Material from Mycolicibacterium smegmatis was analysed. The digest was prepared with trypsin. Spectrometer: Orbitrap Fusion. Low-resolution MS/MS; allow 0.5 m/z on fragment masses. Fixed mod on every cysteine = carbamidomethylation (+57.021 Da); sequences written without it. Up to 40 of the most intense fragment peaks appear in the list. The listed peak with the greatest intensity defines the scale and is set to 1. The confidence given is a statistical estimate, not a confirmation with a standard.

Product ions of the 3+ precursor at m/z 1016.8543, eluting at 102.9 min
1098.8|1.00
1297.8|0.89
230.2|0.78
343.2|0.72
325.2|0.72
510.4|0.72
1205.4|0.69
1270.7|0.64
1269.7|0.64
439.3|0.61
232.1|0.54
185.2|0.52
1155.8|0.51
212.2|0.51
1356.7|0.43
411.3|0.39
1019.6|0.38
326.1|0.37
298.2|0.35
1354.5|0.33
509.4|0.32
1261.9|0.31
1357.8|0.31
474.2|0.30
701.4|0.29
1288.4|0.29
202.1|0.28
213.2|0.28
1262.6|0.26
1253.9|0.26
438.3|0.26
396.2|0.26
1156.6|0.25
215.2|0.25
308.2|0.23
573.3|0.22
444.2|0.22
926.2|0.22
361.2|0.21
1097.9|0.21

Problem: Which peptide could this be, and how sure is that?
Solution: QTLIALVDGTGLDEHESPGEATLQVIEGR [confident]

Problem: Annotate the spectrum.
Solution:
b13 1297.8
b2 230.2
b3 343.2
b3-18 325.2
y23^2 1205.4
y12+i 1270.7
y12 1269.7
b4-17 439.3
y2 232.1
y22^2 1155.8
y13 1356.7
y24^2 1261.9
y13+i 1357.8
y4 474.2
y6 701.4
b25^2 or y25-18^2 1288.4
a2 202.1
b4-18 438.3
y2-17 215.2
y5 573.3
y3 361.2
y21^2 1097.9

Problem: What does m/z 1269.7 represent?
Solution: That peak, m/z 1269.7, is y12: the last 12 residues (PGEATLQVIEGR), charge 1+.

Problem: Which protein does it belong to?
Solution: Cupin domain protein (MSMEG_5707, A0R452), residues 42 to 70; number of other genes with the same peptide: 1.

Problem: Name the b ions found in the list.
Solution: b2, b3 and b13.

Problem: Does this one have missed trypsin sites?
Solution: No.